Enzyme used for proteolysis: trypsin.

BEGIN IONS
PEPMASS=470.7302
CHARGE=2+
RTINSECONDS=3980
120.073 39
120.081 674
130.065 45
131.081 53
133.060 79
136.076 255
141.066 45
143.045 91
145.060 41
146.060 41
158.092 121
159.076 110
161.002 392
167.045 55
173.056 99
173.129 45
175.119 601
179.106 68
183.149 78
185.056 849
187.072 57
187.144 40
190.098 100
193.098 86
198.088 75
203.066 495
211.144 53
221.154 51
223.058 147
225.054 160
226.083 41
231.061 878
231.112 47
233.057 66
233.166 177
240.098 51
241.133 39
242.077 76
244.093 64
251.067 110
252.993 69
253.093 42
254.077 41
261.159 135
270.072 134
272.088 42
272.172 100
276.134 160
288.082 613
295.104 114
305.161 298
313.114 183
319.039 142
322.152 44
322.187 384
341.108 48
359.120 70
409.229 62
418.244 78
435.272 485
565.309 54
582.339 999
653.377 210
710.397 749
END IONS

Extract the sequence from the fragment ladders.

Precursor: m/z 470.7302; charge: 2+; neutral mass: 939.446 Da.

In the y series, reading runs from the C-terminus and begins at water plus a proton (19.018):
y1 175.119: +156.101 = R
y2 322.187: +147.068 = F
y3 435.272: +113.085 = L/I
y4 582.339: +147.067 = F
y5 653.377: +71.038 = A
y6 710.397: +57.020 = G
Delta mass, final y ion to intact peptide (MH+): 230.06 = maybe D + D

b ions: N-terminus first, starting mass one proton (1.007):
b2 231.061: +230.054 = maybe D + D
b3 288.082: +57.021 = G
b4 359.120: +71.038 = A

These steps get as far as [230.054 Da]GAFLFR, leaving the gaps open. L is written for L/I.

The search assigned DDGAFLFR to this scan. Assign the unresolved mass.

230.054 Da is DD, whose residues add up to 230.054.
Calculated mass 939.445 Da; observed 939.446 Da.

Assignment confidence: 0.99
Labelled peaks: [(175.119, "y_1"), (322.187, "y_2"), (435.272, "y_3"), (582.339, "y_4"), (653.377, "y_5"), (710.397, "y_6"), (231.061, "b_2"), (288.082, "b_3"), (359.120, "b_4"), (158.092, "y_1-NH3"), (305.161, "y_2-NH3"), (418.244, "y_3-NH3"), (565.309, "y_4-NH3"), (270.072, "b_3-H2O"), (341.108, "b_4-H2O"), (203.066, "a_2"), (145.060, "DG-CO internal"), (173.056, "DG internal"), (233.166, "FL-CO internal"), (244.093, "DGA internal"), (261.159, "FL internal"), (276.134, "GAF internal"), (120.081, "imm(F)")]